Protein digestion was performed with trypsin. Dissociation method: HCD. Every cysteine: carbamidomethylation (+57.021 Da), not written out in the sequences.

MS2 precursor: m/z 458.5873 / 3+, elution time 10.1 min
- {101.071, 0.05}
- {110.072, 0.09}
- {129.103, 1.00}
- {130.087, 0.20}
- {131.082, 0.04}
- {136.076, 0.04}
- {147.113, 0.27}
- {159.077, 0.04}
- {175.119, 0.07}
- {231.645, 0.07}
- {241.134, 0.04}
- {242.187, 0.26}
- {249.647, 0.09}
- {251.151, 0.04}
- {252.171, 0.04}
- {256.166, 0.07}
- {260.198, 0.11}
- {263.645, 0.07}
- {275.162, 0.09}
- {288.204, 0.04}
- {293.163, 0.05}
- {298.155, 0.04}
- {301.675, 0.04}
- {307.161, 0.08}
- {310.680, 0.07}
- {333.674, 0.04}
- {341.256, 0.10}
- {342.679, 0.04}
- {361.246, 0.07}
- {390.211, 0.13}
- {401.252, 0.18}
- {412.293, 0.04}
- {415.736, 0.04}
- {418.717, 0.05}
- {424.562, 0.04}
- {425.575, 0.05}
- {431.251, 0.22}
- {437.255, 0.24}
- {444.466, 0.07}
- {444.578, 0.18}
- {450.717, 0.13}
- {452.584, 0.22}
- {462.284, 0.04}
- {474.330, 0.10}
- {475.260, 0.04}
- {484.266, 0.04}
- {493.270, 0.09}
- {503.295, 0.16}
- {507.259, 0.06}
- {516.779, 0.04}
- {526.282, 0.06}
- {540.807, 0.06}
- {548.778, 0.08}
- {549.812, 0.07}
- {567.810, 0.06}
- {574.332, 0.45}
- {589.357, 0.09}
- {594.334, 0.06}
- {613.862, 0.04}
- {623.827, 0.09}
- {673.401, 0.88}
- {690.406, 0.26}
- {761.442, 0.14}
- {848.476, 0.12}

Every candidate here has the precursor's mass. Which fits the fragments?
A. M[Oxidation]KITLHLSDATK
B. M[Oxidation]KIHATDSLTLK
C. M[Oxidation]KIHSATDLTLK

Answer C: M[Oxidation]KIHSATDLTLK.

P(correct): 99%
Labelled peaks:
y1-H2O+: 129.10
y1+: 147.11
y2-H2O+: 242.19
y6+: 690.41
precursor-CH4SO+++: 437.26
precursor-H2O+++: 452.58
y1-NH3+: 130.09
y7+: 761.44
b8++: 450.72
y8+: 848.48
y2+: 260.20
y4+: 474.33
y5+: 589.36
H immonium: 110.07
y9++: 493.27
b5++: 307.16
b10-H2O++: 548.78
y3+: 361.25
b4++: 263.65
y10++: 549.81
b4+: 526.28
y10-H2O++: 540.81
b9++: 507.26
b6++: 342.68
b4-CH4SO+: 462.28
y9-H2O++: 484.27
y11++: 613.86
b5-H2O++: 298.16
b6-H2O++: 333.67
y8-H2O++: 415.74